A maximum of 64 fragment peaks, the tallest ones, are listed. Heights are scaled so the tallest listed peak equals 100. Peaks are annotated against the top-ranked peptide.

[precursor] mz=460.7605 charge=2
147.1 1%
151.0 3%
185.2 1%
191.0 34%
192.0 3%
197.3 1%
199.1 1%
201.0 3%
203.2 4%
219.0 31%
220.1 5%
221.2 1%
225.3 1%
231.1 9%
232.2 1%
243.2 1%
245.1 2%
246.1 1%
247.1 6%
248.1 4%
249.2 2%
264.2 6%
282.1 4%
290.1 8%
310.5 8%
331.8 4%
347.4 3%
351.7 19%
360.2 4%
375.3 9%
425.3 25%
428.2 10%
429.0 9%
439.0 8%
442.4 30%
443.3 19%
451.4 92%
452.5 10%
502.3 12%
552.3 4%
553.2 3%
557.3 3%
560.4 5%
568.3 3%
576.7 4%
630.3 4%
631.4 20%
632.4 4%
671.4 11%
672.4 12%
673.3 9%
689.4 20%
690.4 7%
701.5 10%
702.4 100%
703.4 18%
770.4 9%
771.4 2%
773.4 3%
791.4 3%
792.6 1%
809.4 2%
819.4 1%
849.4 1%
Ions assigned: 151.0 (y1), 191.0 (a2), 219.0 (b2), 264.2 (y2), 290.1 (b3), 351.7 (y6^2+), 425.3 (y7^2+), 451.4 (precursor-18^2+), 502.3 (y4), 631.4 (y5), 632.4 (y5 isotope), 702.4 (y6), 703.4 (y6 isotope), 770.4 (b7), 771.4 (b7 isotope)
Best hit: AFAETHIK(+4)
Match probability: 0.99
Mass error: -0.1 ppm | Intensity explained: 58% | Backbone bonds with an ion: 6 of 7 | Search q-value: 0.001 | Protein: Leucine-rich PPR motif-containing protein, mitochondrial (LRPPRC, P42704) | Location: 1091-1098 | Precursor neutral mass: 919.506 Da | Residues whose order the peaks leave open: T5-H6

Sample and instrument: The sample was prepared from Homo sapiens. The sample: strain: Flp-In T-REx 293; material: cells; time: 3 h induction. Proteolysis: trypsin. Instrument: LTQ Orbitrap Elite. Fragment m/z values are accurate only to about 0.5.